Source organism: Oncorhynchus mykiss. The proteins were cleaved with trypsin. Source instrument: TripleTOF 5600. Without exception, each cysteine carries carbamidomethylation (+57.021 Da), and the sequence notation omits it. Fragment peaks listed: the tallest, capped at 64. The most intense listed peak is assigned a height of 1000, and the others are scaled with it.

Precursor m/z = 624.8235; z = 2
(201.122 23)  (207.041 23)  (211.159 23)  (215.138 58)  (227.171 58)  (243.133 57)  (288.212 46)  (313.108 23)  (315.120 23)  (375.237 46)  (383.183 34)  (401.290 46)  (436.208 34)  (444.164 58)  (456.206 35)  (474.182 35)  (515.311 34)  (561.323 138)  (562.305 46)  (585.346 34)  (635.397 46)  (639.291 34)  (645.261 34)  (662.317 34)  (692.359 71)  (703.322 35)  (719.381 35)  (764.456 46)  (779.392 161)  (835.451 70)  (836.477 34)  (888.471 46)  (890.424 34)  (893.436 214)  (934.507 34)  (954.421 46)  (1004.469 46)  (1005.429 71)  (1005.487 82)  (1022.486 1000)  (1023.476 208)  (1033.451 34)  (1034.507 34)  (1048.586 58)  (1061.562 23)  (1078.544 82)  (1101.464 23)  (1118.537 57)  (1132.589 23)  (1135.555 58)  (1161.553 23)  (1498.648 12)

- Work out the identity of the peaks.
  401.290 y_3
561.323 y_4
692.359 y_5
779.392 y_6
893.436 y_7
1022.486 y_8
1135.555 y_9
227.171 b_2
1004.469 y_8-H2O
1118.537 y_9-NH3
215.138 int. IE-CO
243.133 int. IE

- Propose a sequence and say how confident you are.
  - LIENSMCLLR: near certain, 99%

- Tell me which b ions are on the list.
  b2.

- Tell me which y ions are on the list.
  y3, y4, y5, y6, y7, y8 and y9.